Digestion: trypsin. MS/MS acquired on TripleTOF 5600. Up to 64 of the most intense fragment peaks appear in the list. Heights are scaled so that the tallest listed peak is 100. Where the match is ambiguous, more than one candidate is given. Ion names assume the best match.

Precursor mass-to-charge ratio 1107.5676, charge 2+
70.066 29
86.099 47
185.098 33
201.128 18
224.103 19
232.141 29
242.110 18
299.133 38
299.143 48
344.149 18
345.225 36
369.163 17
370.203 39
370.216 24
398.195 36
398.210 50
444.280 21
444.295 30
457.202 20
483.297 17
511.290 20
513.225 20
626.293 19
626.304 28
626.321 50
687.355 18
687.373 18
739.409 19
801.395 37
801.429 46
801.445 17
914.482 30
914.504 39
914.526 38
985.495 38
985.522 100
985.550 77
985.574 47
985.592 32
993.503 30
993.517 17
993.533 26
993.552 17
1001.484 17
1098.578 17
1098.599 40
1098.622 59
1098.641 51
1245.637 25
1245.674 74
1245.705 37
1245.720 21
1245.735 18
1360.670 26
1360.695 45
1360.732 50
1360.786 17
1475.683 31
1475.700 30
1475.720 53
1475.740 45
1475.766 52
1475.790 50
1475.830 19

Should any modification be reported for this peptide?
No, none.

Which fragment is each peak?
y2 +GR at 232.141; y3 +L at 345.225; y4 +V at 444.295; y6 +NE at 687.373; y7 +N at 801.429; y8 +L at 914.504; y9 +A at 985.550; y10 +I at 1098.622; y11 +F at 1245.705; y12 +D at 1360.732; y13 +D at 1475.740; y19^2+ at 993.517; b7 at 626.321; b8 +L at 739.409; p-H2O^2+ at 1098.578; int(LDD) at 344.149; int(PSGGVL) at 511.290; imm. P at 70.066; imm. L/I at 86.099

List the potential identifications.
LDPSGGVLDDFIALNNEVLGR, 99%

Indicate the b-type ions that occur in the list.
b7 and b8.